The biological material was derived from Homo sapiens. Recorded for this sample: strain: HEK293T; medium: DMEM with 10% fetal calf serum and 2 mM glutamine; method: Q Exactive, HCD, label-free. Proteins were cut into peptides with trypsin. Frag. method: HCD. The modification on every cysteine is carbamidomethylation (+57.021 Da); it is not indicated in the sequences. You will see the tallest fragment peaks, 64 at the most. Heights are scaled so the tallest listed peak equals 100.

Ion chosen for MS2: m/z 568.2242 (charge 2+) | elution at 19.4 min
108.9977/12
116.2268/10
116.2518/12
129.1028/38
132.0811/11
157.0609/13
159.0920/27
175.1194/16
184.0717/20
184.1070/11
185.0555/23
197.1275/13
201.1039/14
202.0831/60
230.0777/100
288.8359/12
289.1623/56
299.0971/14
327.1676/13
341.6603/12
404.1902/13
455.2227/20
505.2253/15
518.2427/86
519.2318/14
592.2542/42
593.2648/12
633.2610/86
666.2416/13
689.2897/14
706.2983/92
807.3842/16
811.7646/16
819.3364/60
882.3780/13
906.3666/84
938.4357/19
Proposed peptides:
1) NDSWDNN[+0.9840]NR | 95%
Elemental formula: C44H62N16O20 | Error: +1.1 ppm | Observed mass: 1134.434 Da | Order taken from the database: N1-D2, D5-N6
Matched peaks:
- imm(W), 159.0920
- y1, 175.1194
- a2, 202.0831
- b2, 230.0777
- y2, 289.1623
- b3-18, 299.0971
- y3, 404.1902
- y5, 633.2610
- y6, 819.3364
- y7, 906.3666